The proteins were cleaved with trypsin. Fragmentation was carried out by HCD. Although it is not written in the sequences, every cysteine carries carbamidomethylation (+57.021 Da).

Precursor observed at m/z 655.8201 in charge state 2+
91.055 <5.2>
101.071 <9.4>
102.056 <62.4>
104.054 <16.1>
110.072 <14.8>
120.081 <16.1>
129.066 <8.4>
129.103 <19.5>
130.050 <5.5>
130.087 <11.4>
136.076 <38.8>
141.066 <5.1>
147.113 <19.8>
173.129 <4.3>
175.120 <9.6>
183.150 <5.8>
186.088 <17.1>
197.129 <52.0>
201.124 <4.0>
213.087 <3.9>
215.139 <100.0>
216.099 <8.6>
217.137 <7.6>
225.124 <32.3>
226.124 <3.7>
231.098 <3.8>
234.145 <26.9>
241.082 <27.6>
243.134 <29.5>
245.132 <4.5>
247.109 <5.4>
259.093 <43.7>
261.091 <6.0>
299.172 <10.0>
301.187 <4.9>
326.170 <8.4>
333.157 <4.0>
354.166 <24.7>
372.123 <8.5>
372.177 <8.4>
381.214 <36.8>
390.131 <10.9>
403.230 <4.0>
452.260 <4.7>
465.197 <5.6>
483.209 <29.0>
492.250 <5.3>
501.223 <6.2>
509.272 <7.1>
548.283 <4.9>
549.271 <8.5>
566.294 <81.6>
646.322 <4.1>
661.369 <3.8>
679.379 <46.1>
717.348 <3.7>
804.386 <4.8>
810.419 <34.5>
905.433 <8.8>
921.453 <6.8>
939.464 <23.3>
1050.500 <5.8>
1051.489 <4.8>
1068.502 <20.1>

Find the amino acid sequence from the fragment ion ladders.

In neutral form, the 2+ precursor at m/z 655.8201 has a mass of 1309.626 Da.

y-ion ladder, read starting at the C-terminus, from H2O plus a proton (19.018):
y1 147.113: +128.095 = K
y2 234.145: +87.032 = S
y3 381.214: +147.069 = F
y4 509.272: +128.058 = Q
y5 566.294: +57.022 = G
y6 679.379: +113.085 = L/I
y7 810.419: +131.040 = M
y8 939.464: +129.045 = E
y9 1068.502: +129.038 = E
End of the y ladder to MH+: 242.13 = a gap that fits E + L/I, or K + N (order open)

b series, read from the N-terminus, starting from a proton (1.007):
b2 243.134: +242.127 = a gap that fits E + L/I, or K + N (order open)
b3 372.177: +129.043 = E
b4 501.223: +129.046 = E

Sequence with mass gaps: [gap 242.127]EEMLGQFSK. Read L as L or I.

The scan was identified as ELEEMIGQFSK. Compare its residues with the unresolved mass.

242.127 = EL (calculated 242.127)
The whole peptide comes to 1309.622 Da, against 1309.626 measured.

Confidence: 0.99
Ion assignments:
101.071: imm Q
102.056: a1
104.054: imm M
120.081: imm F
129.103: y1-H2O
130.087: y1-NH3
147.113: y1
186.088: GQ internal
215.139: a2
217.137: MI-CO internal
225.124: b2-H2O
231.098: EE-CO internal
234.145: y2
241.082: EE-H2O internal
243.134: b2
245.132: MI internal
259.093: EE internal
261.091: EM internal
299.172: IGQ internal
333.157: GQF internal
354.166: b3-H2O
372.123: EEM-H2O internal
372.177: b3
381.214: y3
390.131: EEM internal
483.209: b4-H2O
492.250: y4-NH3
501.223: b4
509.272: y4
548.283: y5-H2O
549.271: y5-NH3
566.294: y5
661.369: y6-H2O
679.379: y6
810.419: y7
921.453: y8-H2O
939.464: y8
1050.500: y9-H2O
1068.502: y9